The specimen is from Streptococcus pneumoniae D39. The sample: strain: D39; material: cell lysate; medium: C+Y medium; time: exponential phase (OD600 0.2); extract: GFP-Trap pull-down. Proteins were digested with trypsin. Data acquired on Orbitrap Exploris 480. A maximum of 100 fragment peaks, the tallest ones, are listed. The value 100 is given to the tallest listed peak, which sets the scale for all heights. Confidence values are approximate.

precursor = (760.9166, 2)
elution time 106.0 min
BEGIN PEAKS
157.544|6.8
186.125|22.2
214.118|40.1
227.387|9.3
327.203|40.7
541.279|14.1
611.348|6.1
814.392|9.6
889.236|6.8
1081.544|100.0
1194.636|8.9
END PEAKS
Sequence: NVLIPGIMEHIER
Match confidence: 90%
Alternative assignments: none
Modifications: none; Calculated monoisotopic mass: 1519.8181 Da; Error: +0.4 ppm; Share of listed intensity explained: 89%; Protein: Carbamoyl phosphate synthase large chain (carB, Q04K48); Position in protein: 763-775; Precursor neutral mass: 1519.819 Da
Matched peaks: 814.392 (y6), 1081.544 (y9), 541.279 (y9(2+)), 1194.636 (y10), 214.118 (b2), 327.203 (b3), 186.125 (a2)